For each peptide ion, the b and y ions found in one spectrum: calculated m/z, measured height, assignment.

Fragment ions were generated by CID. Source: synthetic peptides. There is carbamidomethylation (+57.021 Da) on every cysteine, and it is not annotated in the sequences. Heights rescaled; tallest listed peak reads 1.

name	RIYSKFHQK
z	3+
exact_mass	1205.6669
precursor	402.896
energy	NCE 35
135.600=0.010 (b2++)
147.113=0.051 (y1+)
206.619=0.031 (y3++)
270.192=0.041 (b2+)
275.171=0.051 (y2+)
280.153=0.224 (y4++)
324.695=1.000 (b5++)
344.200=0.031 (y5++)
387.716=0.071 (y6++)
398.229=0.041 (b6++)
412.230=0.082 (y3+)
433.256=0.071 (b3+)
466.759=0.479 (b7++)
469.248=0.010 (y7++)
520.288=0.143 (b4+)
525.790=0.020 (y8++)
530.788=0.418 (b8++)
559.299=0.184 (y4+)
648.383=0.102 (b5+)
795.451=0.010 (b6+)

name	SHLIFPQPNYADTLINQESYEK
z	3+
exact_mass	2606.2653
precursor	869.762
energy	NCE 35
276.155=0.010 (y2+)
299.671=0.020 (b5++)
338.182=0.080 (b3+)
348.197=0.010 (b6++)
412.227=0.030 (b7++)
439.219=0.090 (y3+)
451.266=0.090 (b4+)
460.753=0.030 (b8++)
505.743=0.020 (y8++)
517.775=0.010 (b9++)
526.251=0.170 (y4+)
562.285=0.050 (y9++)
598.335=0.190 (b5+)
599.306=0.140 (b10++)
612.809=0.060 (y10++)
634.825=0.140 (b11++)
655.293=0.130 (y5+)
670.322=0.030 (y11++)
692.338=0.100 (b12++)
695.388=0.070 (b6+)
742.862=0.330 (b13++)
783.352=0.180 (y6+)
787.373=0.130 (y13++)
799.404=0.870 (b14++)
823.446=0.290 (b7+)
844.394=0.060 (y14++)
855.946=1.000 (b15++)
892.921=0.310 (y15++)
897.395=0.780 (y7+)
912.968=0.190 (b16++)
920.499=0.070 (b8+)
956.950=0.030 (y16++)
976.997=0.290 (b17++)
1005.476=0.280 (y17++)
1010.479=0.730 (y8+)
1034.542=0.160 (b9+)
1041.518=0.380 (b18++)
1079.010=0.120 (y18++)
1085.034=0.140 (b19++)
1123.563=0.120 (y9+)
1135.552=0.060 (y19++)
1166.566=0.160 (b20++)
1192.094=0.050 (y20++)
1197.605=0.030 (b10+)
1224.611=0.100 (y10+)
1231.087=0.380 (b21++)
1260.624=0.020 (y21++)
1268.642=0.070 (b11+)
1339.638=0.110 (y11+)
1383.669=0.020 (b12+)
1410.675=0.060 (y12+)
1573.738=0.020 (y13+)

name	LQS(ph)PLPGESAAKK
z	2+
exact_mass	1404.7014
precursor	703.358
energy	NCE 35
242.150=0.100 (b2+)
275.208=0.020 (y2+)
346.245=0.040 (y3+)
394.219=0.070 (y8++)
409.148=0.190 (b3+)
417.282=0.020 (y4+)
450.761=0.040 (y9++)
499.287=0.130 (y10++)
504.314=0.150 (y5+)
582.787=0.220 (y11++)
619.285=0.230 (b5+)
630.305=0.010 (b12++)
633.357=0.020 (y6+)
690.378=0.040 (y7+)
787.431=1.000 (y8+)
900.515=0.030 (y9+)
902.402=0.030 (b8+)
997.568=0.730 (y10+)
1131.508=0.030 (b11+)
1164.566=0.090 (y11+)
1259.603=0.040 (b12+)

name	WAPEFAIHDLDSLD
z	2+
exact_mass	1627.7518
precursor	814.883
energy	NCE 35
247.129=0.010 (y2+)
258.124=0.020 (b2+)
334.161=0.020 (y3+)
449.188=0.020 (y4+)
484.219=0.030 (b4+)
534.251=0.010 (b9++)
562.272=0.020 (y5+)
573.277=0.010 (y10++)
590.793=0.020 (b10++)
631.287=0.040 (b5+)
637.799=0.020 (y11++)
648.306=0.070 (b11++)
677.299=0.140 (y6+)
686.325=1.000 (y12++)
691.822=0.220 (b12++)
702.325=0.080 (b6+)
721.844=0.030 (y13++)
748.364=0.580 (b13++)
927.442=0.060 (y8+)
952.468=0.040 (b8+)
998.479=0.060 (y9+)
1067.495=0.020 (b9+)
1145.547=0.040 (y10+)
1180.579=0.090 (b10+)
1274.590=0.010 (y11+)
1295.605=0.090 (b11+)
1371.643=0.160 (y12+)
1382.638=0.060 (b12+)

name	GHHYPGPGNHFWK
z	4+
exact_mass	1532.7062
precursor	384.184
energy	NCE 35
147.113=0.030 (y1+)
167.100=0.020 (y2++)
195.088=0.040 (b2+)
240.634=0.010 (y3++)
248.109=0.130 (b4++)
249.450=0.040 (b7+++)
263.466=0.030 (y6+++)
295.817=0.100 (y7+++)
296.635=0.100 (b5++)
306.472=0.030 (b9+++)
309.163=0.060 (y4++)
314.824=0.080 (y8+++)
325.146=0.290 (b6++)
332.147=0.320 (b3+)
333.192=0.130 (y2+)
347.175=1.000 (y9+++)
352.158=0.120 (b10+++)
366.185=0.080 (y5++)
373.672=0.030 (b7++)
394.696=0.020 (y6++)
402.183=0.170 (b8++)
443.222=0.340 (y7++)
447.216=0.050 (y11+++)
459.204=0.080 (b9++)
463.207=0.110 (b12+++)
471.733=0.210 (y8++)
480.261=0.120 (y3+)
492.902=0.030 (y12+++)
495.210=0.240 (b4+)
520.259=0.900 (y9++)
527.734=0.090 (b10++)
601.268=0.060 (b11++)
617.319=0.010 (y4+)
649.284=0.030 (b6+)